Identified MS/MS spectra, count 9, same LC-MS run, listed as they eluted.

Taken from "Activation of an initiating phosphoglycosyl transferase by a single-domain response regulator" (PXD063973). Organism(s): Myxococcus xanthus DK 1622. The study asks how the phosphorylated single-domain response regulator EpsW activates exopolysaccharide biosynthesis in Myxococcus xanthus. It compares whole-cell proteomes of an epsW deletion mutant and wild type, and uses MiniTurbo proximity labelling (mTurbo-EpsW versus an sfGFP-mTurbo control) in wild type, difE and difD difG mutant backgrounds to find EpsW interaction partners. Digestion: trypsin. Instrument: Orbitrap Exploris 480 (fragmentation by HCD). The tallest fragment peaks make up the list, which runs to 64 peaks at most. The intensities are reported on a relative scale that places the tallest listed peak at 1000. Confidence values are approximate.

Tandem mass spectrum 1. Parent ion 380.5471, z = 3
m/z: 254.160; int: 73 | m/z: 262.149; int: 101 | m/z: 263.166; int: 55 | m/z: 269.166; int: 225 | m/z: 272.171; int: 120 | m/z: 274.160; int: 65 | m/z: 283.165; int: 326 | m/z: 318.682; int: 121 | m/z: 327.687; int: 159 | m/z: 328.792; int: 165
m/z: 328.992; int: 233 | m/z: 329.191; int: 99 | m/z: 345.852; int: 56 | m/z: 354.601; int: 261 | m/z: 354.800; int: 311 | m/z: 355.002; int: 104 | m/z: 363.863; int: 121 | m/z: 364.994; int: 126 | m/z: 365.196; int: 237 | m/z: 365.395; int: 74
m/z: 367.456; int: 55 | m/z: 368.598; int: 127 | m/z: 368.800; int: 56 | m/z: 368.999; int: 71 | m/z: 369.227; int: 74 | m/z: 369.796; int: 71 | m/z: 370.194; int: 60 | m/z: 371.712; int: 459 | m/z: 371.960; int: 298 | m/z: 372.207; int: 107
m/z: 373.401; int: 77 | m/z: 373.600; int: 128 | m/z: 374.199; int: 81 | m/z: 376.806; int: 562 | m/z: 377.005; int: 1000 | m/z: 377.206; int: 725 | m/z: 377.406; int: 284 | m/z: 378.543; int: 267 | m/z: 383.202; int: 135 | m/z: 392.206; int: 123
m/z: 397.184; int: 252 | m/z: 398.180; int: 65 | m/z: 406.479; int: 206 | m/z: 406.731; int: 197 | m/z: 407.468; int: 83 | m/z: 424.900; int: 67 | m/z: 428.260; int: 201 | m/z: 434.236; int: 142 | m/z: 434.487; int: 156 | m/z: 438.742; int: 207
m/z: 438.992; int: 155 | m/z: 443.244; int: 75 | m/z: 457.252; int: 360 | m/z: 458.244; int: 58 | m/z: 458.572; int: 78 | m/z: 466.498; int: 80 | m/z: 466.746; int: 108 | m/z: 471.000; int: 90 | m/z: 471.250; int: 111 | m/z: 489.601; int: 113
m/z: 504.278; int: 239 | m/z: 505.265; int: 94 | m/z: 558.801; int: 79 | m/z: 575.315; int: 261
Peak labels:
- 262.149: y2
- 504.278: y4
- 575.315: y5
- 428.260: b4
- 283.165: b5(2+)
- 318.682: b6(2+)
- 274.160: b5-H2O(2+)
Putative peptide: RALSHALESR
Confidence: 0.90
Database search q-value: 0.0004
Taxon: Myxococcus xanthus

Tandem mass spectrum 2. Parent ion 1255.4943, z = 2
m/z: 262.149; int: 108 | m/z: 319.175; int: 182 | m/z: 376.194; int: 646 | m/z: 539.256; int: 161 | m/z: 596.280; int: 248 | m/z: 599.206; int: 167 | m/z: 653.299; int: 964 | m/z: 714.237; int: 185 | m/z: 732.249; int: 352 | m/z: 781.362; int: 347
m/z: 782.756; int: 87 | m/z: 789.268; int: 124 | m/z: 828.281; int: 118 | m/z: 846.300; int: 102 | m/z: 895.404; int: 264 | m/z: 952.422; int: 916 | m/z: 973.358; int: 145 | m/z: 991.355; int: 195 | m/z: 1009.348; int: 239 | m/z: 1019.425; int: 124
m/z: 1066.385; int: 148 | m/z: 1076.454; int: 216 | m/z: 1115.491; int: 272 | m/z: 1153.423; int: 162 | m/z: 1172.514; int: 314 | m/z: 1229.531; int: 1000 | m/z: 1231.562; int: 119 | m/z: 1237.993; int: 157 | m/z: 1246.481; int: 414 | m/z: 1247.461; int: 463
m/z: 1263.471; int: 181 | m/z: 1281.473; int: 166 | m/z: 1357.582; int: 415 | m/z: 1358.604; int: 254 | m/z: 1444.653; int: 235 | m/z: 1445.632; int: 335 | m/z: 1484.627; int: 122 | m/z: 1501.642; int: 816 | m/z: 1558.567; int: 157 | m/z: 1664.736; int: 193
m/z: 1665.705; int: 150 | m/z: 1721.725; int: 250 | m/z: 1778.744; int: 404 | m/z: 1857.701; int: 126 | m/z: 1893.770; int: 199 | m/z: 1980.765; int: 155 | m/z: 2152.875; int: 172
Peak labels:
- 262.149: y2
- 319.175: y3
- 376.194: y4
- 539.256: y5
- 596.280: y6
- 653.299: y7
- 781.362: y8
- 895.404: y9
- 952.422: y10
- 1115.491: y11
- 1172.514: y12
- 1229.531: y13
- 1357.582: y14
- 1501.642: y16
- 1664.736: y17
- 1721.725: y18
- 1778.744: y19
- 1893.770: y20
- 1019.425: y22(2+)
- 1076.454: y24(2+)
- 732.249: b9
- 789.268: b10
- 846.300: b11
- 1009.348: b12
- 1066.385: b13
- 1153.423: b14
- 1281.473: b15
- 1558.567: b18
- 1857.701: b21
- 1484.627: y16-NH3
- 599.206: b8-H2O
- 714.237: b9-H2O
- 828.281: b11-H2O
- 991.355: b12-H2O
- 1263.471: b15-H2O
- 1246.481: precursor-H2O(2+)
Putative peptide: GGDEGGGSDGGYGSQGGYGNQGGYGGSR
Confidence: 0.99
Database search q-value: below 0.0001
Taxon: Myxococcus xanthus

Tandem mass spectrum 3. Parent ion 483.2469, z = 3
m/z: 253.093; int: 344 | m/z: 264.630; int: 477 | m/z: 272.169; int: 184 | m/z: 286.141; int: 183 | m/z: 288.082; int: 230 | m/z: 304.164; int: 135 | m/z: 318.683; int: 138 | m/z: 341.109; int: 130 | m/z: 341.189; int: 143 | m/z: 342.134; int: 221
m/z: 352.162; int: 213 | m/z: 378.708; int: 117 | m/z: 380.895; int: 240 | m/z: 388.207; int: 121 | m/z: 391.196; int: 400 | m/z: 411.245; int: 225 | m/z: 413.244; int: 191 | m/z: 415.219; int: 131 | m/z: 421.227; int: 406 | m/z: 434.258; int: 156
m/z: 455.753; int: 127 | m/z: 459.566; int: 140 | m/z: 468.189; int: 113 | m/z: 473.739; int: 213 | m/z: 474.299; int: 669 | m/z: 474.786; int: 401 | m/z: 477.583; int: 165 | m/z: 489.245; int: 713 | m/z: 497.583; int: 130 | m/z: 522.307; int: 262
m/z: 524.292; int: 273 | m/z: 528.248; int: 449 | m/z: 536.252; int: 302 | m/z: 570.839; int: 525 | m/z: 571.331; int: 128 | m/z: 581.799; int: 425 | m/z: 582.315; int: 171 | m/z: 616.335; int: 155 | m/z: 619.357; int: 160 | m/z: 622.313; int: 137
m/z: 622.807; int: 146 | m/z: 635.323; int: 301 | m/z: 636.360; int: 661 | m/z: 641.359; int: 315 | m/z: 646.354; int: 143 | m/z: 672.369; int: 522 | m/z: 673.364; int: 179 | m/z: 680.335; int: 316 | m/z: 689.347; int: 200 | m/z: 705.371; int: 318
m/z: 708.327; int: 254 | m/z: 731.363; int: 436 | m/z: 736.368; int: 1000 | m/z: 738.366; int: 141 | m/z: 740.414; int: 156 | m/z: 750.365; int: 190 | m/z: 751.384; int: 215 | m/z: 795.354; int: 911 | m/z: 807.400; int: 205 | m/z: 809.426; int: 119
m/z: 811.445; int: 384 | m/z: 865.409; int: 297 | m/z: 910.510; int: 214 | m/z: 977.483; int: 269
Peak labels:
- 304.164: y2
- 391.196: y3
- 528.248: y4
- 264.630: y4(2+)
- 740.414: y6
- 811.445: y7
- 910.510: y8
- 455.753: y8(2+)
- 524.292: y9(2+)
- 581.799: y10(2+)
- 388.207: y10(3+)
- 421.227: y11(3+)
- 286.141: b3
- 708.327: b7
- 807.400: b8
- 680.335: y12-NH3(2+)
- 352.162: int. VDH
Putative peptide: ADVDHVAVLHSER
Confidence: 0.99
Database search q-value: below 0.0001
Taxon: Myxococcus xanthus
Probable co-eluting peptide: ANGDLPEDPQVHR, charge 3, m/z 483.23; its peaks: y3 411.245, y5 636.360, y6 751.384, y8 977.483

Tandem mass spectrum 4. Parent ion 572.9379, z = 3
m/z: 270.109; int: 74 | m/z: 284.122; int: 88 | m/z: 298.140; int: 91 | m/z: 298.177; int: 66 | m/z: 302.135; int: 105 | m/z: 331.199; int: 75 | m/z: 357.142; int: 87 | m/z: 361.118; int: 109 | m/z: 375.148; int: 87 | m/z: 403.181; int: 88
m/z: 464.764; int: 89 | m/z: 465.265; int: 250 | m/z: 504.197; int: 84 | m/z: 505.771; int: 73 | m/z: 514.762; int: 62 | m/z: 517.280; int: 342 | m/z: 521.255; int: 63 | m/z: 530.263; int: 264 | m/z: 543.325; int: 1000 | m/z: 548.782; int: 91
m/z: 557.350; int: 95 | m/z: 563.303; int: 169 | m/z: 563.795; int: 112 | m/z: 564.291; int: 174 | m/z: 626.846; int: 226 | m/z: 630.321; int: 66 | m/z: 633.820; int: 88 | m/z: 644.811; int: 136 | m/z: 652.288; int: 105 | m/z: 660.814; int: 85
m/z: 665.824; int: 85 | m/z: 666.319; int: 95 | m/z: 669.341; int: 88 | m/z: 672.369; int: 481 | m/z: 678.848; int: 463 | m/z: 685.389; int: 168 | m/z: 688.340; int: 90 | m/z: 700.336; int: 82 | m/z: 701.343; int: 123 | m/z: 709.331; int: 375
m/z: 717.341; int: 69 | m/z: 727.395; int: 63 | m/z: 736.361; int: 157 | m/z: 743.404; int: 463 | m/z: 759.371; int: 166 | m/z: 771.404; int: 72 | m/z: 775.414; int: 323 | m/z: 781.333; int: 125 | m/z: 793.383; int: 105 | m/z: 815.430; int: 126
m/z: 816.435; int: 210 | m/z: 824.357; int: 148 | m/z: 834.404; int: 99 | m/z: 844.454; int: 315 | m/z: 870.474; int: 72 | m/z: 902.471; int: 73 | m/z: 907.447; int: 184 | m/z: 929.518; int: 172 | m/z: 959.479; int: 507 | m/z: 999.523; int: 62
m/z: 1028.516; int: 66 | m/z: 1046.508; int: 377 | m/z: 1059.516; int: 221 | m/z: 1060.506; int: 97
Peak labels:
- 834.404: y7
- 1059.516: y9
- 530.263: y9(2+)
- 630.321: y11(2+)
- 678.848: y12(2+)
- 736.361: y13(2+)
- 793.383: y14(2+)
- 361.118: b3
- 521.255: y9-H2O(2+)
Putative peptide: MNDPLSPQSNDSQKR
Confidence: 0.90
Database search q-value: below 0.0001
Taxon: Myxococcus xanthus
Probable co-eluting peptide: VSDTAEPSALR, charge 2, m/z 573.29; its peaks: b3 302.135, b4 403.181, y5 543.325, y6 672.369, y7 743.404, y8 844.454, y9 959.479, y10 1046.508

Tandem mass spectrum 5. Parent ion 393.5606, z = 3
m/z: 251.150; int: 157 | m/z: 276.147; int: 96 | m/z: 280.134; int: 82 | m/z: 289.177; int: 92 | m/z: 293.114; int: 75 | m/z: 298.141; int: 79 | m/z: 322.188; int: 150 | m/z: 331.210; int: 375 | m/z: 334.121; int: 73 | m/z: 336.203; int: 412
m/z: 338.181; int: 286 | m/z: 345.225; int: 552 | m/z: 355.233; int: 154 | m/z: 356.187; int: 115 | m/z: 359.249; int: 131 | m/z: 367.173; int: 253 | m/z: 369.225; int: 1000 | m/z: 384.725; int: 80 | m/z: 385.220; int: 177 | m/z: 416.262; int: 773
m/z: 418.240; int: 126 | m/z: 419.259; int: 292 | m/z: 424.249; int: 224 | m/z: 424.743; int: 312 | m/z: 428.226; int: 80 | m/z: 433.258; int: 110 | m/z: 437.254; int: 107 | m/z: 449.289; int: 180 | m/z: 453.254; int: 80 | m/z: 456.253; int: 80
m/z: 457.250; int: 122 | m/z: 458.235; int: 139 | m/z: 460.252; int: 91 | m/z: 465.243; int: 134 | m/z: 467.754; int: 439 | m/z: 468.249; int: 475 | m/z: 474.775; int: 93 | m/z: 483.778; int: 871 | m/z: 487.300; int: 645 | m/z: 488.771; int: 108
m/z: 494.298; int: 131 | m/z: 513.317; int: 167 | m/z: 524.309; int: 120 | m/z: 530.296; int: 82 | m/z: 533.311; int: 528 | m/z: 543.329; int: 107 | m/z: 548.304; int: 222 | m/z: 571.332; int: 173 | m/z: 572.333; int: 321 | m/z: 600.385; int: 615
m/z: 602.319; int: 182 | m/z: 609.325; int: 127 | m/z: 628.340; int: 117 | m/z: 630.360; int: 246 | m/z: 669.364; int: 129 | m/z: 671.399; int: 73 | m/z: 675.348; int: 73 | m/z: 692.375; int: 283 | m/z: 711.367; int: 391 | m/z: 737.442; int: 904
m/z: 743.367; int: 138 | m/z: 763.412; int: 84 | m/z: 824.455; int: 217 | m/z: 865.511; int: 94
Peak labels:
- 345.225: y3
- 416.262: y4
- 487.300: y5
- 336.203: b3
- 449.289: b4
- 289.177: b5(2+)
- 692.375: b6
- 763.412: b7
- 675.348: b6-NH3
- 338.181: b6-NH3(2+)
Putative peptide: VHVLQDAALGR
Confidence: 0.99
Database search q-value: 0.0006
Taxon: Myxococcus xanthus

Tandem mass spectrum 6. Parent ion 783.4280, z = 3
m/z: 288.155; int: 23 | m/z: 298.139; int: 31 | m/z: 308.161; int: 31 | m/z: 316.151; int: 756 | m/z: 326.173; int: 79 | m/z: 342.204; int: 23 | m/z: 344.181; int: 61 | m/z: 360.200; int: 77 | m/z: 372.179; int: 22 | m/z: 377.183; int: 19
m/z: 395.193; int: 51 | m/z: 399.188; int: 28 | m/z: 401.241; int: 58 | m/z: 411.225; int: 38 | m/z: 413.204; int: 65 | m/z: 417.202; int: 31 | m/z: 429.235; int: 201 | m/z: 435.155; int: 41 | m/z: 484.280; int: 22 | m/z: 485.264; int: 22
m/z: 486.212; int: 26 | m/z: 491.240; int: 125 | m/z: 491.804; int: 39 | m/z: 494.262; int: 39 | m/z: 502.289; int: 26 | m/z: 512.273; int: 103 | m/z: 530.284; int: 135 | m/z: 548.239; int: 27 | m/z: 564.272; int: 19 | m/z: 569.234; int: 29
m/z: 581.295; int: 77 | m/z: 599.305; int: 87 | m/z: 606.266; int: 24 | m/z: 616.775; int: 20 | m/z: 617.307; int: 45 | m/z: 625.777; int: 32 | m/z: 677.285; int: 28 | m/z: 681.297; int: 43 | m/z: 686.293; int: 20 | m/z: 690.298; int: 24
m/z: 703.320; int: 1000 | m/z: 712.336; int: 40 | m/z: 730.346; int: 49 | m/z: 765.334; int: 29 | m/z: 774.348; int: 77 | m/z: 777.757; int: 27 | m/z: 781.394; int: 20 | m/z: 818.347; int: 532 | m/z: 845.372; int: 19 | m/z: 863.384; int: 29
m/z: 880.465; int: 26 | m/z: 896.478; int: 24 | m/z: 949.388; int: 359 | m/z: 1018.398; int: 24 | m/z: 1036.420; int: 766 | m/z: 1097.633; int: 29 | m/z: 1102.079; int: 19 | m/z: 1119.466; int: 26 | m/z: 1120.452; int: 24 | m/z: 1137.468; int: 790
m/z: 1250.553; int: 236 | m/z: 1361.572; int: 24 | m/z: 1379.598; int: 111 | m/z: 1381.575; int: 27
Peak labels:
- 491.804: y9(2+)
- 1097.633: y10
- 781.394: b7
- 880.465: b8
- 896.478: b17(2+)
- 777.757: precursor-NH3(3+)
Putative peptide: GRLNNPEVSGQVDGVLRPALEK
Confidence: 0.90
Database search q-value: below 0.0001
Taxon: Myxococcus xanthus
Probable co-eluting peptide: SVELTSMDPDMQGR, charge 2, m/z 783.35; its peaks: b3 316.151, y3 360.200, b4 429.235, y4 491.240, b5 530.284, y5 606.266, y6 703.320, y7 818.347, b8 863.384, y8 949.388, y9 1036.420, y10 1137.468, y11 1250.553, y12 1379.598

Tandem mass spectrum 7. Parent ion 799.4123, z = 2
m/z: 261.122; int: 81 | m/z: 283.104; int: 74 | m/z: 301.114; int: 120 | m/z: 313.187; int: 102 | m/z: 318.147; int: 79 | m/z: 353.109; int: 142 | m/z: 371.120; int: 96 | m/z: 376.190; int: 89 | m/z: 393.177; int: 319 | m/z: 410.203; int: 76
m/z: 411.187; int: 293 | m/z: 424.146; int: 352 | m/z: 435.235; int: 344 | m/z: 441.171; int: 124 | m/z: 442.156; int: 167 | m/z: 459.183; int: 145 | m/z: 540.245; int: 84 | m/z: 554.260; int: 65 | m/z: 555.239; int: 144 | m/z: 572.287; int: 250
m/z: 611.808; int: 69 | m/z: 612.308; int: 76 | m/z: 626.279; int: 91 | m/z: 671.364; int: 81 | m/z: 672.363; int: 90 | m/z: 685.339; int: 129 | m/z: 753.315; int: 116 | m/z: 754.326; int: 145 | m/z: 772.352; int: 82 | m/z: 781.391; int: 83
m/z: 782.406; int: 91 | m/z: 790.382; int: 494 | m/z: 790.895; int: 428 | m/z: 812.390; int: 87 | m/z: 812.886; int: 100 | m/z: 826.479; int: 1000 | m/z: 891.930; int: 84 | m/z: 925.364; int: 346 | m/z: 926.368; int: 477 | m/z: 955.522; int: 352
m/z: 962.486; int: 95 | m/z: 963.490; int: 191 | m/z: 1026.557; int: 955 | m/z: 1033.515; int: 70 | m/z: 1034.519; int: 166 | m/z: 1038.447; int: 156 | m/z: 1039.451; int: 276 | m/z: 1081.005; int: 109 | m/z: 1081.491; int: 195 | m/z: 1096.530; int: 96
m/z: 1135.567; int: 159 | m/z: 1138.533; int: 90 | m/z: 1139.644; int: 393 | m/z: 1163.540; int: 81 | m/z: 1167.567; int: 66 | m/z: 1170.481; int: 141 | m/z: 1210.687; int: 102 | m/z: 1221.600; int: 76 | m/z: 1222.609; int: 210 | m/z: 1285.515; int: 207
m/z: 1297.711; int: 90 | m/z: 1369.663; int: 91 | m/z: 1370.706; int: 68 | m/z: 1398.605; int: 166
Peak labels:
- 826.479: y8
- 955.522: y9
- 1026.557: y10
- 1139.644: y11
- 1210.687: y12
- 1297.711: y13
- 301.114: b3
- 459.183: b5
- 772.352: b8
- 283.104: b3-H2O
- 371.120: b4-NH3
- 441.171: b5-H2O
- 442.156: b5-NH3
- 554.260: b6-H2O
- 555.239: b6-NH3
- 626.279: b7-NH3
- 790.895: precursor-NH3(2+)
Putative peptide: QGDSAIAEPAGLEALR
Confidence: 0.90
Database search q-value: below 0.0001
Taxon: Myxococcus xanthus
Probable co-eluting peptide: DLFSTAYQVHPYR, charge 2, m/z 798.89; its peaks: b3 376.190, y3 435.235, y5 671.364, y7 962.486, y10 1221.600

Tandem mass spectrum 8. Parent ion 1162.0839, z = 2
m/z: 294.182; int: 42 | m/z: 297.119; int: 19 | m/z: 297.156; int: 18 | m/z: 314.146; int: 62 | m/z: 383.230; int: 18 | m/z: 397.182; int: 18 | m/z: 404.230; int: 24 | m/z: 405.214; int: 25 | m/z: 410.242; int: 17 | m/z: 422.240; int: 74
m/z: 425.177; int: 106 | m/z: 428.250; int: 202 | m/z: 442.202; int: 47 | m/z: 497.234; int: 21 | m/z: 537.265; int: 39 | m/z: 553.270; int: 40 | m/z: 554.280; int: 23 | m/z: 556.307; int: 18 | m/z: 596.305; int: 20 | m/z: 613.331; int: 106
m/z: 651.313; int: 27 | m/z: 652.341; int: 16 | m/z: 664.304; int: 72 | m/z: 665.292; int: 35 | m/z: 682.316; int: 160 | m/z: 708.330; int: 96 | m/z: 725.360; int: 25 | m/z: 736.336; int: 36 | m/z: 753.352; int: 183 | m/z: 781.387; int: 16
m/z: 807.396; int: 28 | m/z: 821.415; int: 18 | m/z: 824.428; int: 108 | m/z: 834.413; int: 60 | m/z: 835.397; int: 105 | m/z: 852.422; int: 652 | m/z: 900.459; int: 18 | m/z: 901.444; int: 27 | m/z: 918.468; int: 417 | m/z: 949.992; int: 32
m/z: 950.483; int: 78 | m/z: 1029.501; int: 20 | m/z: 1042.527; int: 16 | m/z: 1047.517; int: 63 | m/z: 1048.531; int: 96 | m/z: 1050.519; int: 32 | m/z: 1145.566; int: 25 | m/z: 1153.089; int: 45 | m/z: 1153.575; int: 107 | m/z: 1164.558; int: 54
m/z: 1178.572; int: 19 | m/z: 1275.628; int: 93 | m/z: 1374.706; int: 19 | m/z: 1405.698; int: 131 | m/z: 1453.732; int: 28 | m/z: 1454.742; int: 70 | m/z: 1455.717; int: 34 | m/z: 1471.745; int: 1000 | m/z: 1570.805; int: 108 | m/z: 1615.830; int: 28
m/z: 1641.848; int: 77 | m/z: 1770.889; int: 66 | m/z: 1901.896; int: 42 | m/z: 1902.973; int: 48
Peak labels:
- 294.182: y2
- 422.240: y3
- 537.265: y4
- 651.313: y5
- 708.330: y6
- 821.415: y7
- 918.468: y8
- 1047.517: y9
- 1275.628: y11
- 1374.706: y12
- 1471.745: y13
- 1570.805: y14
- 1641.848: y15
- 1770.889: y16
- 949.992: y17(2+)
- 1042.527: y19(2+)
- 297.119: b3
- 425.177: b4
- 553.270: b5
- 682.316: b6
- 753.352: b7
- 852.422: b8
- 1048.531: b10
- 1405.698: b13
- 1615.830: b15
- 1901.896: b18
- 404.230: y3-H2O
- 405.214: y3-NH3
- 900.459: y8-H2O
- 901.444: y8-NH3
- 1029.501: y9-H2O
- 1453.732: y13-H2O
- 664.304: b6-H2O
- 665.292: b6-NH3
- 736.336: b7-NH3
- 834.413: b8-H2O
- 835.397: b8-NH3
- 1145.566: b11-H2O
- 397.182: a4
- 725.360: a7
- 824.428: a8
- 1153.089: precursor-H2O(2+)
- 1153.575: precursor-NH3(2+)
- 314.146: int. QGQ
- 428.250: int. KEAV
- 497.234: int. PLGND
- 554.280: int. PVDLE
Putative peptide: [Gln->pyro-Glu]-QQGQKEAVPVDLEPLGNDQFK
Confidence: 0.99
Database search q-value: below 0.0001
Taxon: Myxococcus xanthus

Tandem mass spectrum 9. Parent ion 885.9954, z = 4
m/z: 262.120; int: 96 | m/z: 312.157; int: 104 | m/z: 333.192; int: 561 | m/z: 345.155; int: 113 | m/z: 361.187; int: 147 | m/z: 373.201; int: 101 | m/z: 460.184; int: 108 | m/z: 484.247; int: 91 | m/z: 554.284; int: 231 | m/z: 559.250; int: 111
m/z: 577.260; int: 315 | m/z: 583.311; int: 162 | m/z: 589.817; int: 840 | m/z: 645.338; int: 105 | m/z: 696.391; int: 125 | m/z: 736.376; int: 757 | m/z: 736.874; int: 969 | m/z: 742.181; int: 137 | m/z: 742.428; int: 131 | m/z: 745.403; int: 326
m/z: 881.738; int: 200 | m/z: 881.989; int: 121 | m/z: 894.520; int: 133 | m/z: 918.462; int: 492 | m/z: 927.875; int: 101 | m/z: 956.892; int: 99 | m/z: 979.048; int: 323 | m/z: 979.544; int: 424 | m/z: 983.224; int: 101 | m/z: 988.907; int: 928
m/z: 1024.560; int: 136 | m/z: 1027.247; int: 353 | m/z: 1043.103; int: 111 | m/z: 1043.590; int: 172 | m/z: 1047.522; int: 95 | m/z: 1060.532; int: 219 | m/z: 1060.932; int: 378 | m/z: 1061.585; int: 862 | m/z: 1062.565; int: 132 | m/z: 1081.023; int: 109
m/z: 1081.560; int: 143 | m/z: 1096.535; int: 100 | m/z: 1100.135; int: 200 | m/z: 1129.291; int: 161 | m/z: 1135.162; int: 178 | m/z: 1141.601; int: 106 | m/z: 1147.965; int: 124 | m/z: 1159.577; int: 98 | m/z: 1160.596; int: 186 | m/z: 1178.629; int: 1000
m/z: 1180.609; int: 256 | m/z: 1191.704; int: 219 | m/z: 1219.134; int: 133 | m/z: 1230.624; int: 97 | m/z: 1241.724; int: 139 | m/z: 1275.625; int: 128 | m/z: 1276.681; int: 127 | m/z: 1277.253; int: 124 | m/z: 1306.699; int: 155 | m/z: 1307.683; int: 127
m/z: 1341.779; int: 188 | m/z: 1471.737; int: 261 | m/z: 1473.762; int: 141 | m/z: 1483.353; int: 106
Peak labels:
- 1024.560: y9
- 1081.560: y10
- 1178.629: y11
- 589.817: y11(2+)
- 1306.699: y12
- 979.048: y18(2+)
- 1043.103: y19(2+)
- 1135.162: y21(2+)
- 1191.704: y22(2+)
- 894.520: y25(3+)
- 988.907: y28(3+)
- 1027.247: y29(3+)
- 1060.932: y30(3+)
- 1147.965: y33(3+)
- 361.187: b4
- 577.260: b6
- 1159.577: b12
- 645.338: y12-NH3(2+)
- 559.250: b6-H2O
- 333.192: a4
- 881.738: precursor-NH3(4+)
- 262.120: int. GGF
- 583.311: int. PSVEAV
- 881.989: precursor-NH3(4+)+i
- 979.544: y18(2+)+i
Putative peptide: VGGFTDPSVEAVIALKPDLLLVQPGPGNQRPVEK
Confidence: 0.90
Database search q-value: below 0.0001
Taxon: Myxococcus xanthus